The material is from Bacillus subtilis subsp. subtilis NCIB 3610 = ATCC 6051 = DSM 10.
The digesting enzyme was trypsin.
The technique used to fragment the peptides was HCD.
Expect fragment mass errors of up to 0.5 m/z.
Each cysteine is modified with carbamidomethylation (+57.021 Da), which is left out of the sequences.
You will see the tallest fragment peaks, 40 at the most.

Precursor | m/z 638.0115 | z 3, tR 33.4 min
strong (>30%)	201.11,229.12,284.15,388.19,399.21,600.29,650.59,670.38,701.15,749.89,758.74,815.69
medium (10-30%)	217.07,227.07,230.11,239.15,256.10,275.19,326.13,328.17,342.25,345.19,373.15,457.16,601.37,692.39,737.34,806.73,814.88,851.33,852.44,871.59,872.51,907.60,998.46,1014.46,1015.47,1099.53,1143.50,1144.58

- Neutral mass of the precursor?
  Applying (m/z − 1.00728) × 3 yields 1911.013 Da.

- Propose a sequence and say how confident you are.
  VAIIDTGVEYNHPDLKK
Conf.: 0.99
Close rivals: none

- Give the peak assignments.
  256.10 [a3] | 275.19 [y2] | 284.15 [b3] | 388.19 [y3] | 600.29 [y5] | 601.37 [y5 isotope] | 650.59 [y11^2+] | 670.38 [b7] | 701.15 [y12^2+] | 737.34 [y6] | 758.74 [y13^2+] | 814.88 [y14^2+] | 851.33 [y7] | 871.59 [y15^2+] | 1014.46 [y8] | 1143.50 [y9]

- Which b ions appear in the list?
  b3 and b7.

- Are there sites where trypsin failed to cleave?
  No cut occurred after K16, so the count is 1.